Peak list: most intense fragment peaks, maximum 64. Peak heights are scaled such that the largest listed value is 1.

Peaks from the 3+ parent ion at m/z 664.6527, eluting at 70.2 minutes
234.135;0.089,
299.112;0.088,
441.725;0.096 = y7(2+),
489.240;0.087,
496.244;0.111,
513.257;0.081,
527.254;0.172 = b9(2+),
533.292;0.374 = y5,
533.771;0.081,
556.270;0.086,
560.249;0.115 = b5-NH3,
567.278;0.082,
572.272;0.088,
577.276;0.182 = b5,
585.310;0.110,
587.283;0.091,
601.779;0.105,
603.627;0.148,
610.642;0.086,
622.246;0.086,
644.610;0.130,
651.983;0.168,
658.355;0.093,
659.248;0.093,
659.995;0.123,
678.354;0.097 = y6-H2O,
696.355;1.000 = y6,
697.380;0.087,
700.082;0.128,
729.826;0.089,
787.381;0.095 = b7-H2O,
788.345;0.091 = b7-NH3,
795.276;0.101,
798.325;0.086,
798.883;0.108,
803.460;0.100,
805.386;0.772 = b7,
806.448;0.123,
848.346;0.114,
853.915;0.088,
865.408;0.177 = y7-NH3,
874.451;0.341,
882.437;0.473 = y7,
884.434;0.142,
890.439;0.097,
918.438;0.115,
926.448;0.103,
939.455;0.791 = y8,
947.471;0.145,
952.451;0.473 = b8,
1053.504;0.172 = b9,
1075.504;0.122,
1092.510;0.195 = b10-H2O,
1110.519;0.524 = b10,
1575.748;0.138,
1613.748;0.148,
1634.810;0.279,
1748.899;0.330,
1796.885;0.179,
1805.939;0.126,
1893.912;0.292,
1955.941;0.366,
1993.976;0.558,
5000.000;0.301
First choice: QVHPDLDFTGWYTVEGK, 90%
Modifications: none
Error: -3.1 ppm
Share of listed intensity explained: 46%
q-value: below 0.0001
Measured neutral mass: 1990.936 Da

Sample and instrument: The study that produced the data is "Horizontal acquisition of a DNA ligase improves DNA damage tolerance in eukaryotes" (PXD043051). Source organism: Adineta vaga. Experimental condition: material: whole animal soluble protein extract. Protein cleavage by trypsin. Which instrument? timsTOF Pro.